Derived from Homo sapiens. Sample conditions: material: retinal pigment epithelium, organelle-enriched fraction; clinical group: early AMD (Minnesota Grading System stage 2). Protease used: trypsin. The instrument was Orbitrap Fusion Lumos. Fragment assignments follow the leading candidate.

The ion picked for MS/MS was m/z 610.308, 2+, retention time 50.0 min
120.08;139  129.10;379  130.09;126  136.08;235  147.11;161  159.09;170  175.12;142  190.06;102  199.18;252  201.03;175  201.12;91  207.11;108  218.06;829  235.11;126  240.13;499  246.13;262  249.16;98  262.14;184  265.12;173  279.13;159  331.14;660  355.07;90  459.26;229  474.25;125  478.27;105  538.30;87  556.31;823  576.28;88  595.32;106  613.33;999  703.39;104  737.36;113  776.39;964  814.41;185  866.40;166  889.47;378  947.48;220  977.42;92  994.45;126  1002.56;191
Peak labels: y1 +K (147.11), y5 (459.26), y6 +P (556.31), y7 +G (613.33), y8 +Y (776.39), y9 +L (889.47), y10 +L (1002.56), b2 +GC(cam) (218.06), b3 +L (331.14), y1-H2O (129.10), y1-NH3 (130.09), y6-H2O (538.30), y7-H2O (595.32), a2 (190.06), imm. Y (136.08)
Best hit: GC(cam)LLYGPPGTGK
Est. probability: 0.99
Modifications: carbamidomethylation on C2
Formula: C54H86N14O16S
Matched intensity: 61%
Bond coverage: 7 of 11
Observed mass: 1218.601 Da